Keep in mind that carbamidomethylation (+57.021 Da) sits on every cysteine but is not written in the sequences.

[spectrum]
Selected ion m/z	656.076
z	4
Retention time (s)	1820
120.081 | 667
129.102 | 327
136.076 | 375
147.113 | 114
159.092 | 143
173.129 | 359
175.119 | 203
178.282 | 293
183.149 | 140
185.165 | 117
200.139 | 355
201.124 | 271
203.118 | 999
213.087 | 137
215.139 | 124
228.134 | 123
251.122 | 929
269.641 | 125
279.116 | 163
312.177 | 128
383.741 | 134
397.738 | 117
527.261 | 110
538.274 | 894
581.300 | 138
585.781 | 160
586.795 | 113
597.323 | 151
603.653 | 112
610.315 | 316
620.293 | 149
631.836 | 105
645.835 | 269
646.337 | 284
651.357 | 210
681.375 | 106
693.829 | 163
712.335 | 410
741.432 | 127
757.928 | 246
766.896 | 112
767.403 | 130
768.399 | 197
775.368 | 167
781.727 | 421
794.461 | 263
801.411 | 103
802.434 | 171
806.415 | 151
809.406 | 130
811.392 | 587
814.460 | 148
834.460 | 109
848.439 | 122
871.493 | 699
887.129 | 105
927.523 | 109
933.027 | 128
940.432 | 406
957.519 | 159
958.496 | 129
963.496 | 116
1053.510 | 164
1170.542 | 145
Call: FMPIRQWLYFDALECLPEHR - very high
Formula: C122H177N31O30S2
Calculated monoisotopic mass: 2620.2719 Da
Explained intensity: 38%
Bond coverage: 10 of 19
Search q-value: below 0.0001
From protein: Ubiquitin-like modifier-activating enzyme 1 Y (Uba1y, P31254)
Measured neutral mass: 2620.275 Da
Order not fixed by the main ion series: F1-M2, P3-Y9, D11-A12, P17-E18
Fragment assignments: {"120.081": "imm(F)", "136.076": "imm(Y)", "159.092": "imm(W)", "175.119": "y1", "251.122": "a2", "269.641": "y4(2+)", "279.116": "b2", "312.177": "y2", "527.261": "y8(2+)", "538.274": "y4", "620.293": "y10(2+)", "651.357": "y5", "693.829": "y11(2+)", "781.727": "y18(3+)", "811.392": "y6", "940.432": "y7", "1053.510": "y8"}

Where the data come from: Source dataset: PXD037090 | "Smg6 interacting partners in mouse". Material from Mus musculus was analysed. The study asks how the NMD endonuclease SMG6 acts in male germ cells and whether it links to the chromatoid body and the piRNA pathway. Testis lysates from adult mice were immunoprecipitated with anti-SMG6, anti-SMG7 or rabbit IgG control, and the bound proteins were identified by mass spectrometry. Conditions of this sample: material: chromatoid body from testis; genotype: control (Smg6 floxed, Ngn3-Cre negative); extract: DDX4 immunoprecipitation (chromatoid body isolation). Protease: trypsin. Fragmentation by HCD; spectra measured on LTQ Orbitrap Elite.